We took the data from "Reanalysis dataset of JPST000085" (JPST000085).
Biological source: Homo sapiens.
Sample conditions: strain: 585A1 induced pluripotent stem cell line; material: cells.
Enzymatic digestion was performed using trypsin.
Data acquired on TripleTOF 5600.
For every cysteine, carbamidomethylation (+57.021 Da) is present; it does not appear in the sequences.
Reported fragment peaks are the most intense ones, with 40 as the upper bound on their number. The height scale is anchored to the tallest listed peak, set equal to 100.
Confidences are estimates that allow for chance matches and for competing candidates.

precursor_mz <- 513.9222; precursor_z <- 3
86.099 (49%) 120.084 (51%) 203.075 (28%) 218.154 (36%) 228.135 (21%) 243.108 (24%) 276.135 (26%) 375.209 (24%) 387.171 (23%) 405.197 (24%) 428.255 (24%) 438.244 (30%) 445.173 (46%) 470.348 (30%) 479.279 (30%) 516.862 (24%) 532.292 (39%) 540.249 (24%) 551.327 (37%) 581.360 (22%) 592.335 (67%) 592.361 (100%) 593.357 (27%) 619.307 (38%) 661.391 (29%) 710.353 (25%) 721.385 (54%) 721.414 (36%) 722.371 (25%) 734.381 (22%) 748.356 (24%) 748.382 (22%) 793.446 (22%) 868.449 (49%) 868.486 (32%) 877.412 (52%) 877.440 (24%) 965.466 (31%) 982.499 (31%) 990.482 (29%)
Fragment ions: 218.154 [y2+], 592.335 [y5+], 721.385 [y6+], 868.449 [y7+], 982.499 [y8+], 445.173 [b5+], 428.255 [y4-NH3+], 965.466 [y8-NH3+], 540.249 [b6-H2O+], 243.108 [int. AGN], 86.099 [imm L/I], 120.084 [imm F]
Ranking:
1. SDAGNLNFEFQVAK - good
Mods: none; Formula: C68H102N18O23; Calculated monoisotopic mass: 1538.7365 Da; Precursor mass error: +5.4 ppm; Share of listed intensity explained: 36%; Cleavages seen: 6 of 13; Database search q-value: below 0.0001; Protein match: E3 SUMO-protein ligase RanBP2 (RANBP2, P49792); Species: Homo sapiens